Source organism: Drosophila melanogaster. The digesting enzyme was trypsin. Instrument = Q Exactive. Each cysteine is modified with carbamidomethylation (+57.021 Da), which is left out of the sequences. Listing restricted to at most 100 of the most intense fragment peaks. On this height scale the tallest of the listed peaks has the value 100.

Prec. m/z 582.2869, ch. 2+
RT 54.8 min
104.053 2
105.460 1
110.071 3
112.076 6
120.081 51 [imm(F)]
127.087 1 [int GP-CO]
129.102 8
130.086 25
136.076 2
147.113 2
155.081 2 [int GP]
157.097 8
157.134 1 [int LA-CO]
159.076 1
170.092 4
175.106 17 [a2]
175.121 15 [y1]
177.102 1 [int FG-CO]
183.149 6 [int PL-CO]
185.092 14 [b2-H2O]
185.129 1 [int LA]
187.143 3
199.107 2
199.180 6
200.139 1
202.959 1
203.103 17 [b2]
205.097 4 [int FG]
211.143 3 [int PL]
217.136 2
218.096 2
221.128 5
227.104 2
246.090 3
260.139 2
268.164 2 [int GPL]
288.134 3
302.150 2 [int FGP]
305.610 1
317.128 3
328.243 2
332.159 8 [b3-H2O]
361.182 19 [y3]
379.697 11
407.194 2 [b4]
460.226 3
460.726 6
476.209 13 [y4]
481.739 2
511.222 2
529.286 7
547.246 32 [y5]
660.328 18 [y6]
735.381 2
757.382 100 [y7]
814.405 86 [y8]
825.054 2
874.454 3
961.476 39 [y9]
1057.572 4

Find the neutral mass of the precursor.
Neutral mass = 2 × (m/z − 1.00728) = 1162.559 Da.

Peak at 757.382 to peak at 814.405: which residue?
A gap of 57.023 fits glycine (G), residue mass 57.021.

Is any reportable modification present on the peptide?
No reportable modification.

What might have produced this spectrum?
{"TTFGPLADADR": "99%"}

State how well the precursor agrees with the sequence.
Using the theoretical m/z of 582.2882, one obtains an error of -2.2 ppm.